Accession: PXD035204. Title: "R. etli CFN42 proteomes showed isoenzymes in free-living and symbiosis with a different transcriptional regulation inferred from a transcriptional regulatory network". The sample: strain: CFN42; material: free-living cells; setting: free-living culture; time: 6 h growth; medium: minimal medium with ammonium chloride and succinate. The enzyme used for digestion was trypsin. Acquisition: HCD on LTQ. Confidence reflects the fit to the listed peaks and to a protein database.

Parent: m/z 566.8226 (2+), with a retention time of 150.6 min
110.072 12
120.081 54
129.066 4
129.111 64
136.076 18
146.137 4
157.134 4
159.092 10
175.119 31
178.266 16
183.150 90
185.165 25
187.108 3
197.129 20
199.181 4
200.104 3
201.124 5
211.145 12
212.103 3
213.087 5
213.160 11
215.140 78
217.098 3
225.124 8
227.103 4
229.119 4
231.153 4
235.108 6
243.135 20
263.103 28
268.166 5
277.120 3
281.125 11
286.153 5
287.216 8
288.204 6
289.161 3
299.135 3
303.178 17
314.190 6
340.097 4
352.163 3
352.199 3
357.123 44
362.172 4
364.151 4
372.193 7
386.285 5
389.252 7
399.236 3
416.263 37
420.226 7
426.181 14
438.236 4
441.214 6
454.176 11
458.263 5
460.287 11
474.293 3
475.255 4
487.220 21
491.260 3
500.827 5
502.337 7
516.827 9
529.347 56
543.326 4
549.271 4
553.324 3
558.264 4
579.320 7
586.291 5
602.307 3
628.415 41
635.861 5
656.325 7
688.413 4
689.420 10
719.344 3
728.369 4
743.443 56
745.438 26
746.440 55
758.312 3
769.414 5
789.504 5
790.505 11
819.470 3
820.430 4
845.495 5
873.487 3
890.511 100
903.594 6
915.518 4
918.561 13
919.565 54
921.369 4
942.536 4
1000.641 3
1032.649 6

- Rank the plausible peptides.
  EIFDVILQR (confidence 0.99)

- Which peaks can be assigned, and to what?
  175.12 → y1
303.18 → y2
416.26 → y3
529.35 → y4
628.42 → y5
743.44 → y6
890.51 → y7
243.14 → b2
286.15 → y2-NH3
399.24 → y3-NH3
873.49 → y7-NH3
225.12 → b2-H2O
372.19 → b3-H2O
487.22 → b4-H2O
586.29 → b5-H2O
215.14 → a2
362.17 → FDV internal
475.26 → IFDV internal
120.08 → imm. F